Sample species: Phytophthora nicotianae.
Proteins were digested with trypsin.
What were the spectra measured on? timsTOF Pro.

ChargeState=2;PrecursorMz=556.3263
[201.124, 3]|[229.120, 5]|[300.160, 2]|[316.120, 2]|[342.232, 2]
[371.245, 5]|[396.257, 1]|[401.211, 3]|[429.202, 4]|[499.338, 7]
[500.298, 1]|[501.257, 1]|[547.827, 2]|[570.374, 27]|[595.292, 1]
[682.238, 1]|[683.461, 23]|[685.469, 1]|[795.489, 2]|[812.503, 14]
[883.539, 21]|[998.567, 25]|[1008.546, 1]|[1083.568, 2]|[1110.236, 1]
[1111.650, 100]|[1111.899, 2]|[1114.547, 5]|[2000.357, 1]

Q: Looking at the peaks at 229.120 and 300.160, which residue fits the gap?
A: The spacing of 71.040 matches alanine (A), whose residue mass is 71.037.

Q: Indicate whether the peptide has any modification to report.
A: No, none to report.

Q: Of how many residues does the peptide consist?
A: 10 residues long.

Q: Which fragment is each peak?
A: 371.25 is y3, 499.34 is y4, 570.37 is y5, 683.46 is y6, 342.23 is y6++, 812.50 is y7, 883.54 is y8, 998.57 is y9, 229.12 is b2, 300.16 is b3, 429.20 is b4, 795.49 is y7-NH3, 201.12 is a2, 1111.65 is prec

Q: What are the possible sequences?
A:
1. IDAEIAKPVR | very strong